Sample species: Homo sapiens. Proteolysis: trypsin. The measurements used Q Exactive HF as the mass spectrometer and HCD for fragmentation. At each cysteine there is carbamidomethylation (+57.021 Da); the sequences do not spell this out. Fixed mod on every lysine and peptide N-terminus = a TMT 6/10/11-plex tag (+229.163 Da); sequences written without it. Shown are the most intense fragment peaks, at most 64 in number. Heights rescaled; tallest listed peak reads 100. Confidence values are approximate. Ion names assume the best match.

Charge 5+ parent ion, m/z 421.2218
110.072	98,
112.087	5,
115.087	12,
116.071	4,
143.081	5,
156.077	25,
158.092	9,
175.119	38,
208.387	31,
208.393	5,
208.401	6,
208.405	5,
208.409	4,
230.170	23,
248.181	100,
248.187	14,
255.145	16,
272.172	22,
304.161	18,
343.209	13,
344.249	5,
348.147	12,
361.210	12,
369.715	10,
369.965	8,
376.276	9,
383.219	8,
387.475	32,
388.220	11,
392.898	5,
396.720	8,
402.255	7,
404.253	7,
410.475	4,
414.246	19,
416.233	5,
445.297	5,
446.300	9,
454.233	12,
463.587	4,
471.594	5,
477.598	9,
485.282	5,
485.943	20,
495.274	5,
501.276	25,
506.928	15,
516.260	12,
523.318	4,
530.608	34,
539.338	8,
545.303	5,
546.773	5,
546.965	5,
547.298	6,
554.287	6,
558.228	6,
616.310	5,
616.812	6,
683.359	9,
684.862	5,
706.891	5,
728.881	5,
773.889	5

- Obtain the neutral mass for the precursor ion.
  2101.073 Da, where the mass equals 5 times (m/z − 1.00728).

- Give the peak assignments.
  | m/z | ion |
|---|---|
| 110.07 | Imm-H |
| 175.12 | y1 |
| 230.17 | tag ion |
| 272.17 | y2 |
| 414.25 | y4 |
| 255.15 | y2-NH3 |
| 343.21 | y3 |
| 516.26 | b13^3+ |
| 454.23 | b6^2+ |
| 158.09 | y1-NH3 |
| 396.72 | b5^2+ |
| 616.81 | b9-NH3^2+ iso1 |
| 112.09 | Imm-R-NH3 |
| 616.31 | b9-NH3^2+ |
| 546.77 | b8^2+ |
| 485.28 | y5 |
| 773.89 | b13^2+ |
| 523.32 | b3-NH3 |

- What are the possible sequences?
  1. RPGHDDGQRPSGGAAAAPR, 0.99

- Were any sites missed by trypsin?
  None present.